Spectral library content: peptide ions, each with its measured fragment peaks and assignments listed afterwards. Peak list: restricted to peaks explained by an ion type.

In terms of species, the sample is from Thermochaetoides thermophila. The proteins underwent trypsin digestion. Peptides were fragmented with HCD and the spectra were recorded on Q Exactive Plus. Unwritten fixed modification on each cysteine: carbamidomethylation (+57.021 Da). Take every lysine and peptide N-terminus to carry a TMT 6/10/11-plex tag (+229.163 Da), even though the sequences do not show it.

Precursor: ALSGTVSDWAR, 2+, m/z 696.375
1) pk 1217.623 11 b10
2) pk 1146.601 8 b9
3) pk 1118.600 3 a9
4) pk 1091.544 30 y10
5) pk 978.462 33 y9
6) pk 960.519 100 b8
7) pk 942.507 6 b8-H2O
8) pk 891.429 14 y8
9) pk 845.493 10 b7
10) pk 758.459 15 b6
11) pk 740.448 4 b6-H2O
12) pk 733.361 4 y6
13) pk 687.369 22 parent-H2O++
14) pk 659.392 21 b5
15) pk 641.382 5 b5-H2O
16) pk 558.343 6 b4
17) pk 501.322 11 b3
18) pk 473.329 4 a3
19) pk 432.234 97 y3
20) pk 415.207 7 y3-NH3
21) pk 414.290 21 b2
22) pk 386.295 6 a2
23) pk 301.206 42 b1
24) pk 273.212 19 a1
25) pk 258.123 4 internal-WA
26) pk 246.155 4 y2
27) pk 230.169 49 cleaved tag
28) pk 229.129 8 y2-NH3
29) pk 175.118 46 y1
30) pk 159.091 24 imm W
31) pk 158.092 6 y1-NH3
32) pk 112.087 4 imm R-NH3
Certainty: 0.99

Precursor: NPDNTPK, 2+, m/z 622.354
1) pk 900.497 100 y6
2) pk 803.445 8 y5
3) pk 771.382 30 b5
4) pk 743.387 10 a5
5) pk 688.417 41 y4
6) pk 671.393 4 y4-NH3
7) pk 670.335 30 b4
8) pk 613.843 35 parent-NH3++
9) pk 613.348 11 parent-H2O++
10) pk 574.374 15 y3
11) pk 556.291 45 b3
12) pk 473.327 73 y2
13) pk 450.752 4 y6++
14) pk 441.264 4 b2
15) pk 376.274 12 y1
16) pk 344.212 100 b1
17) pk 316.217 19 a1
18) pk 230.169 60 cleaved tag
Certainty: 0.99